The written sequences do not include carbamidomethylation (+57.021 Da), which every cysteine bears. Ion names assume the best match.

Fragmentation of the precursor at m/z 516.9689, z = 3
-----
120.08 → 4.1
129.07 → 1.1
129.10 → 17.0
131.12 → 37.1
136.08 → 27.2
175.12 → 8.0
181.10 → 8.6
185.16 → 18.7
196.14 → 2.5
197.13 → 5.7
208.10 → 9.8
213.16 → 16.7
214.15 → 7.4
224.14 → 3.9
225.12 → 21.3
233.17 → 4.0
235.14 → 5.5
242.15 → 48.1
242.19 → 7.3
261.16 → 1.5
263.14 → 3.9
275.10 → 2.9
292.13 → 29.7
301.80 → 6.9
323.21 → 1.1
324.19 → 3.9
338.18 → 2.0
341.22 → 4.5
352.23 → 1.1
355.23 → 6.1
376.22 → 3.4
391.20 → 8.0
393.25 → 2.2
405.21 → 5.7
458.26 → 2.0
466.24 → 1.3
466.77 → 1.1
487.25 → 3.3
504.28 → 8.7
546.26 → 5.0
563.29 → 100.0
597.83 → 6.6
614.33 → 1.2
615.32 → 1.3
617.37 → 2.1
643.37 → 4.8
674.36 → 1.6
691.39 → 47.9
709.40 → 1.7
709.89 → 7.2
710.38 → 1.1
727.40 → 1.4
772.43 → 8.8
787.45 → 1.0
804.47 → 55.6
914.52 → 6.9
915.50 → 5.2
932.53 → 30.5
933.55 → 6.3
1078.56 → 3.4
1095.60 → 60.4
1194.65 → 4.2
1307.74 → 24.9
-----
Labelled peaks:
y(1) +R	175.12
y(2) +Y	338.18
y(3) +Q	466.24
y(4) +P	563.29
y(5) +K	691.39
y(6) +L	804.47
y(7) +Q	932.53
y(7)(2+)	466.77
y(8) +Y	1095.60
y(9) +V	1194.65
y(9)(2+)	597.83
y(10) +L	1307.74
b(2) +LQ	242.15
b(3) +L	355.23
b(5) +VY	617.37
y(4)-NH3	546.26
y(5)-NH3	674.36
y(6)-NH3	787.45
y(7)-NH3	915.50
y(7)-NH3(2+)	458.26
y(8)-NH3	1078.56
y(11)-NH3(2+)	709.89
b(2)-H2O	224.14
b(2)-NH3	225.12
a(2)	214.15
internal-LV-CO	185.16
internal-LV	213.16
internal-VY-CO	235.14
internal-LK	242.19
internal-VY	263.14
internal-YQ	292.13
internal-QLV	341.22
internal-LVY	376.22
internal-VYQ	391.20
internal-YQL	405.21
internal-QLVY	504.28
Y immonium	136.08
Match: LQLVYQLKPQYR
Reliability: near certain, 99%
Next best: none in contention
Mods: none
Calculated monoisotopic mass: 1547.8824 Da
Share of listed intensity explained: 80%
Cleavages seen: 10 of 11
Protein: Glucose-methanol-choline oxidoreductase N-terminal domain-containing protein (SMACR_00180, A0A8S9A8V0)
Protein positions: 327-338
Species: Sordaria macrospora
Precursor neutral mass: 1547.885 Da
Order not fixed by the main ion series: L1-Q2

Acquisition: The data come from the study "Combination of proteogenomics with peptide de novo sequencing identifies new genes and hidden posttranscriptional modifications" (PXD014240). Organism: Sordaria macrospora. Sample details: strain: R19027 (wild type); genotype: wild type; genome: PRJNA391581; material: mycelium; time: 7 days; medium: BMM liquid medium; method: trypsin digestion, pH 8. Peptides were generated by digestion with trypsin.